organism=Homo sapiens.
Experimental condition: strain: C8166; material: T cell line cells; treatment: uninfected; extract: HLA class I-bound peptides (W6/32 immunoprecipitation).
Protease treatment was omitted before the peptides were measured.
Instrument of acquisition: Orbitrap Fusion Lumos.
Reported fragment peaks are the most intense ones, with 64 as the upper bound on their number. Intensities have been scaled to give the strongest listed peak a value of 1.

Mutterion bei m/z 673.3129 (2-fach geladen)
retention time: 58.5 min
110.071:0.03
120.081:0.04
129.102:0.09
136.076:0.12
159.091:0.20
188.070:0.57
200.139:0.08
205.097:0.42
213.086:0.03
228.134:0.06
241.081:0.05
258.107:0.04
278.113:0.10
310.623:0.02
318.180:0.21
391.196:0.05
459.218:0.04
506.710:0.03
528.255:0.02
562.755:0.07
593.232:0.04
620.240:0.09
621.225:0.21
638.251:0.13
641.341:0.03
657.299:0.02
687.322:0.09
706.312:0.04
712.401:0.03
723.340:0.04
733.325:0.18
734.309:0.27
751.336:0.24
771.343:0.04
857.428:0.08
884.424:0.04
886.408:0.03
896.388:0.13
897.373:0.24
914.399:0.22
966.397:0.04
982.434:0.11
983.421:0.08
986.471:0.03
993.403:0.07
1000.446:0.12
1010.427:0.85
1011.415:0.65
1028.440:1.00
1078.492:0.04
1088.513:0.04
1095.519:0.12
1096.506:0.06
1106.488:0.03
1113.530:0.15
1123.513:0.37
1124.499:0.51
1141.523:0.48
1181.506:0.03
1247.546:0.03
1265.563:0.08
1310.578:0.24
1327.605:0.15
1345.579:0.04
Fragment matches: 205.097 -> y1 +W, 318.180 -> y2 +L, 1088.513 -> y8, 258.107 -> b2 +QE, 638.251 -> b5 +NEH, 751.336 -> b6 +I, 914.399 -> b7 +Y, 1028.440 -> b8 +N, 1141.523 -> b9 +L, 241.081 -> b2-NH3, 620.240 -> b5-H2O, 621.225 -> b5-NH3, 310.623 -> b5-H2O^2+, 733.325 -> b6-H2O, 734.309 -> b6-NH3, 896.388 -> b7-H2O, 897.373 -> b7-NH3, 1010.427 -> b8-H2O, 1011.415 -> b8-NH3, 1123.513 -> b9-H2O, 1124.499 -> b9-NH3, 562.755 -> b9-NH3^2+, 723.340 -> a6, 886.408 -> a7, 1000.446 -> a8, 1113.530 -> a9, 200.139 -> int(NL-CO), 228.134 -> int(NL), 278.113 -> int(YN), 391.196 -> int(IYN), 528.255 -> int(HIYN), 110.071 -> immonium H, 136.076 -> immonium Y, 159.091 -> immonium W
Proposed sequence: QENEHIYNLW
Posterior probability: 99%
Next best: none
PTMs: none
Cleavages seen: 6 of 9
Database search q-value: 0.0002
Protein match: PAT complex subunit CCDC47 (CCDC47, Q96A33)
Protein's organism: Homo sapiens
Residues the ladder does not order: Q1-E2, N3-H5